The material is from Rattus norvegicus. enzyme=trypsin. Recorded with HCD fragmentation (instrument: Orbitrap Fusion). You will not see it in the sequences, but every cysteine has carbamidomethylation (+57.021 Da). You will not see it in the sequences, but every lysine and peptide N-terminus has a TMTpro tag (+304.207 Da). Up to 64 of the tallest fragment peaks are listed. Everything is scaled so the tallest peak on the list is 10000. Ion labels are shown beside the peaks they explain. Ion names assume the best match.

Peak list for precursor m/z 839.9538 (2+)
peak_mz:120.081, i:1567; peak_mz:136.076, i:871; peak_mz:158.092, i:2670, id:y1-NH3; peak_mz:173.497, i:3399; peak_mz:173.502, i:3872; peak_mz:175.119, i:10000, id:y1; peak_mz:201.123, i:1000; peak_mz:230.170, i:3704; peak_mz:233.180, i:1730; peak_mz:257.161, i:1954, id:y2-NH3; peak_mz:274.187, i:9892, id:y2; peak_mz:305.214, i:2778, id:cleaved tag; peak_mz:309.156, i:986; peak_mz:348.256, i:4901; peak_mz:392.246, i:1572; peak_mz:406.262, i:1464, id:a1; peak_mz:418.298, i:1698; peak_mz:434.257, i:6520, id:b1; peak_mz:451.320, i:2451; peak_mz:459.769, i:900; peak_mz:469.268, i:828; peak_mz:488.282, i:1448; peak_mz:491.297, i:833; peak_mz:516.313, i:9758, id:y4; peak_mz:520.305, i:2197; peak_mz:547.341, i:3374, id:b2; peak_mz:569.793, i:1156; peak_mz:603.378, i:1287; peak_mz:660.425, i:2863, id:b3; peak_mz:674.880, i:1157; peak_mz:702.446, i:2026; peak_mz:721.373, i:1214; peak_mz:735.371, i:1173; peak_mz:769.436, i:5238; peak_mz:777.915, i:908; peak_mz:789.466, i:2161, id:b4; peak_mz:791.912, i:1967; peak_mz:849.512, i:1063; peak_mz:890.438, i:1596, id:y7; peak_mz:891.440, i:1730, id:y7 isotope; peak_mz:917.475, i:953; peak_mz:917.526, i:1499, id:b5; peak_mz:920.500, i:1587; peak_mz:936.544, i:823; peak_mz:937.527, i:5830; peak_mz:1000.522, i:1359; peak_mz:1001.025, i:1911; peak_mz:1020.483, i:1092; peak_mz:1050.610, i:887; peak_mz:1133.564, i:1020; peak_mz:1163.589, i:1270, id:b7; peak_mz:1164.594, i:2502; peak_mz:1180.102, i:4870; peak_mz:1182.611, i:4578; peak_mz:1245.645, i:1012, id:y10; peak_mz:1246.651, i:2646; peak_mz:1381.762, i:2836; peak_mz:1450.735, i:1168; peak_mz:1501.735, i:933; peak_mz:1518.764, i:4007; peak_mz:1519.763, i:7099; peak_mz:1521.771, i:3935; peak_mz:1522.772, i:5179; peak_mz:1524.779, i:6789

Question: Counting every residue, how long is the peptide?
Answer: A total of 11 residues.

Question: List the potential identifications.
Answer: ELLEQMDLEVR
Confidence: 99%

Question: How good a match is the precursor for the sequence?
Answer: A theoretical m/z of 839.9539 puts the error at -0.1 ppm.

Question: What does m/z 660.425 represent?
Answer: The identity of the m/z 660.425 peak is b3: the first 3 residues (ELL), charge 1+.

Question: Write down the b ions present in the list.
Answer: b1, b2, b3, b4, b5 and b7.